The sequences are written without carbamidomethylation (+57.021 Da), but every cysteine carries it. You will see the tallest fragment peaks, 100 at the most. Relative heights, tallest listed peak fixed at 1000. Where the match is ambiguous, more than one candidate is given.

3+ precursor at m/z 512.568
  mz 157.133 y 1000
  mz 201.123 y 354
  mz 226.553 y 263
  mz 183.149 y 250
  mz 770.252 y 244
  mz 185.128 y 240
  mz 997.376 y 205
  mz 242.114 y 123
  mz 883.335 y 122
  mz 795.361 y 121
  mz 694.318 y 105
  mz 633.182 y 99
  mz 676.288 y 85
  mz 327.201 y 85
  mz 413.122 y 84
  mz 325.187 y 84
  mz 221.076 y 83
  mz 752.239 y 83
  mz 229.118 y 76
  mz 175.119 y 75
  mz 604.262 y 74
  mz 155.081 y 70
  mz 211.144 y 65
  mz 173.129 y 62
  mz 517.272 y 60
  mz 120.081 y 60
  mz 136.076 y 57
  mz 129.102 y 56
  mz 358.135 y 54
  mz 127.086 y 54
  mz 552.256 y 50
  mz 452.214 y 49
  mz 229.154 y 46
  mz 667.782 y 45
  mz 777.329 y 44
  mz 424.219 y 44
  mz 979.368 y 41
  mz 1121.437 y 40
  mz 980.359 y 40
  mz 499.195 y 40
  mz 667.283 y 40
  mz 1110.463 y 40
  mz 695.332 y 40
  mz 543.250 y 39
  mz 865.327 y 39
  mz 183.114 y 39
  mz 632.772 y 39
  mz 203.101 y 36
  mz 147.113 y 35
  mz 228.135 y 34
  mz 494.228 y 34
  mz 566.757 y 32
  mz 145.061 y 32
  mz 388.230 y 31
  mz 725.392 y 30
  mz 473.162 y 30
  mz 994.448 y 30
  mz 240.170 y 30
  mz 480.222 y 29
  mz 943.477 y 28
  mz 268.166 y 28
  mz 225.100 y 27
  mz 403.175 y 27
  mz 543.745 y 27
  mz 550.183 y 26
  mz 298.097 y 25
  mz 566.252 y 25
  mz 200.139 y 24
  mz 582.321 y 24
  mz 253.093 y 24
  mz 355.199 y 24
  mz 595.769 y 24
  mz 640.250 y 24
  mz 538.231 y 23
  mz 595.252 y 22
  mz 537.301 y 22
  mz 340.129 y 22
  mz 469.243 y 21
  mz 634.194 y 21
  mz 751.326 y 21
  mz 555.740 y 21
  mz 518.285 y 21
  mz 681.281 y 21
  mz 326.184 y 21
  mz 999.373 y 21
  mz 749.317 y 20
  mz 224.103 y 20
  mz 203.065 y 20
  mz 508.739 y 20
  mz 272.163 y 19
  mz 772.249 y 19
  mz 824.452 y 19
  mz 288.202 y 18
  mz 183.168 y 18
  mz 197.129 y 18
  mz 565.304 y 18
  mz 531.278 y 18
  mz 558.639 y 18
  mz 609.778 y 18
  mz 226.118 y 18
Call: ALSGPINIHCDHSD - 99%
Mods: only the fixed ones; Formula: C63H98N20O23S; Intensity explained: 64%; Cleavages seen: 10 of 13; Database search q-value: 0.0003; From protein: Pyruvate synthase subunit PorA (porA, A0ABX5QS07); Species: Fervidobacterium changbaicum; Termini: one end was not made by the enzyme
Explained peaks: 127.09 (GP-CO internal), 145.06 (SG internal), 155.08 (GP internal), 157.13 (a2), 173.13 (LS-CO internal), 183.11 (LS-H2O internal), 183.15 (PI-CO internal), 185.13 (b2), 200.14 (IN-CO internal), 201.12 (LS internal), 203.07 (y2-H2O), 211.14 (PI internal), 221.08 (y2), 224.10 (SGP-H2O internal), 225.10 (HS internal), 228.14 (IN internal), 242.11 (SGP internal), 253.09 (DH internal), 268.17 (GPI internal), 272.16 (b3), 298.10 (HC internal), 325.19 (PIN internal), 340.13 (y3-H2O), 355.20 (LSGP internal), 358.14 (y3), 413.12 (HCD internal), 473.16 (y4), 499.20 (y8(2+)), 550.18 (HCDH internal), 555.74 (y9(2+)), 595.25 (y10-H2O(2+)), 604.26 (y10(2+)), 632.77 (y11(2+)), 667.28 (y12-H2O(2+)), 667.78 (y12-H2O(2+) isotope), 676.29 (y12(2+)), 752.24 (y6-H2O), 770.25 (y6), 865.33 (y7-H2O), 883.34 (y7), 979.37 (y8-H2O), 980.36 (y8-NH3), 997.38 (y8), 1110.46 (y9)

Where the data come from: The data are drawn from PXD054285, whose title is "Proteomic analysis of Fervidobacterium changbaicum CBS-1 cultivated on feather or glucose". The sample comes from Fervidobacterium changbaicum. Bead-beating protein extraction, short SDS-PAGE migration, single band excision, cysteine alkylation, trypsin digestion; Exploris 480 data-dependent acquisition, label-free spectral counting. Sample conditions: strain: CBS-1; genome: CP026721. The digestion used trypsin. Instrument = Orbitrap Exploris 480.